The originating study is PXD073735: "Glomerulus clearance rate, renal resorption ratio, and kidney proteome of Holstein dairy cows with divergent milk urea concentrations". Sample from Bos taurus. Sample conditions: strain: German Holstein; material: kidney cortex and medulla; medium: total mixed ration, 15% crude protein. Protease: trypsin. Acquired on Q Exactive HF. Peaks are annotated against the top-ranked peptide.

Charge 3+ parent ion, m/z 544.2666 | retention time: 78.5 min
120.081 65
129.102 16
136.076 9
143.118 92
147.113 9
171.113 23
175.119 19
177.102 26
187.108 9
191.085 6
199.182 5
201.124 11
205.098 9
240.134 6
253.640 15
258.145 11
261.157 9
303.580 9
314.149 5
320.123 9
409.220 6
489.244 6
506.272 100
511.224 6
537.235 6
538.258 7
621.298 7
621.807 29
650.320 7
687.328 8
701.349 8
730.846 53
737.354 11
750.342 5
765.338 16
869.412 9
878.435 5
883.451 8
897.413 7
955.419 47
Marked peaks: y1 175.12, y3 409.22, y4 506.27, y4²⁺ 253.64, y5 621.30, y10²⁺ 621.81, y11²⁺ 687.33, y12²⁺ 730.85, b2 171.11, b3 258.15, b7 750.34, b8 897.41, y4-NH3 489.24, b3-H2O 240.13, a2 143.12, internal IS 201.12, imm F 120.08, imm Y 136.08
Proposed peptide: GISMPELFLDPAYR + a sodium ion in place of a proton (+21.982 Da) (site open) (confidence 90%)
Taxon: Bos taurus
Precursor neutral mass: 1629.778 Da